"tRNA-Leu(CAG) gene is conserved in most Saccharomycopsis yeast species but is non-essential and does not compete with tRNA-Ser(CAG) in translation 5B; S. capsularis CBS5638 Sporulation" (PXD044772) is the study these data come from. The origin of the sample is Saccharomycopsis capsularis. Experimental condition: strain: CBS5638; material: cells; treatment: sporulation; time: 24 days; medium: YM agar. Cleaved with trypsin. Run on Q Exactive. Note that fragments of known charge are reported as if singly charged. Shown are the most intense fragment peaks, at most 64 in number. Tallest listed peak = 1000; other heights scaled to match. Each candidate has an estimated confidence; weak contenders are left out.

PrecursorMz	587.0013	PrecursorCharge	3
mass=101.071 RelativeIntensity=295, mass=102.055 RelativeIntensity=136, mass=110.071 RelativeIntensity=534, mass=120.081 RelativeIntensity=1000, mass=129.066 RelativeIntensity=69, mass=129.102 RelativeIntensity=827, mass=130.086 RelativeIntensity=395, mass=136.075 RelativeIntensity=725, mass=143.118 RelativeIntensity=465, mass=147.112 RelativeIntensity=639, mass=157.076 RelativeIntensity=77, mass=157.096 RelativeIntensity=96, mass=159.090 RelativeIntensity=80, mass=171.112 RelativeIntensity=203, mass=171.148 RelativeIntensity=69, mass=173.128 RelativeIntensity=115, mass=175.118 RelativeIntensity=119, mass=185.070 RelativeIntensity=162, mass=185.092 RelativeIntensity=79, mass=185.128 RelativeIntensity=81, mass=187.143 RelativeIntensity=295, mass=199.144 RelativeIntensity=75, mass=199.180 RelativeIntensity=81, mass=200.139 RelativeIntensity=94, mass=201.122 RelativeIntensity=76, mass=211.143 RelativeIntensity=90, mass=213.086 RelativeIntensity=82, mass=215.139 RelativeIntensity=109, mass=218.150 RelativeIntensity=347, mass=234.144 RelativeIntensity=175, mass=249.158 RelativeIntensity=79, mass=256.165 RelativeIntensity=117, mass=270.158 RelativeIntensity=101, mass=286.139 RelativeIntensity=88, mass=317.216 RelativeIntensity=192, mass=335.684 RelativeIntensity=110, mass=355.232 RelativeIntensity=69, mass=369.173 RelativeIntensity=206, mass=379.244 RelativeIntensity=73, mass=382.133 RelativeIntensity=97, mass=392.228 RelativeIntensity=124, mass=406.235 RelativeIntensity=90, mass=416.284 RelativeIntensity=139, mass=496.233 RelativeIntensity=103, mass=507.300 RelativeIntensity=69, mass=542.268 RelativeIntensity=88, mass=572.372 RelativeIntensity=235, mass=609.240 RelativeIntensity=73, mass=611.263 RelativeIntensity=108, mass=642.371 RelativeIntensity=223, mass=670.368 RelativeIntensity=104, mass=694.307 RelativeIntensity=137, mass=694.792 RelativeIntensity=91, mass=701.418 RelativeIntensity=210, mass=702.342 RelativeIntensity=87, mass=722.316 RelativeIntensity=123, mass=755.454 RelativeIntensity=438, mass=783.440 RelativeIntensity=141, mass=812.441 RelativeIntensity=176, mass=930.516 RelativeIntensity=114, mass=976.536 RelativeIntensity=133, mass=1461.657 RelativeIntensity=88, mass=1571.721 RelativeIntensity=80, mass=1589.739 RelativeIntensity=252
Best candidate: KIHQYLFQEGVVVAK, confident
Mods: none
Elemental formula: C83H131N21O21
Matched intensity: 73%
Protein: Ribosomal 40S subunit protein S10A (DASC09_055750, A0AAV5QUM2)
Location: 10-24
Precursor neutral mass: 1757.982 Da
Fragment matches: 120.08 = immonium F, 129.10 = y1-H2O, 136.08 = immonium Y, 147.11 = y1, 110.07 = immonium H, 143.12 = int. VA-CO, 755.45 = a6, 130.09 = y1-NH3, 218.15 = y2, 101.07 = immonium Q, 572.37 = y6, 642.37 = a5, 701.42 = y7, 171.11 = int. VA, 317.22 = y3, 812.44 = y8-NH3, 783.44 = b6, 416.28 = y4, 102.06 = immonium E, 976.54 = y9, 392.23 = b6^2, 256.17 = int. GVV, 930.52 = b7, 335.68 = b5^2, 670.37 = b5, 157.10 = int. GV, 200.14 = y2-H2O, 406.24 = y8-H2O^2, 542.27 = int. IHQY, 286.14 = int. EGV, 201.12 = y2-NH3, 199.14 = int. VV, 379.24 = b3, 171.15 = int. VV-CO, 355.23 = int. GVVV, 507.30 = b4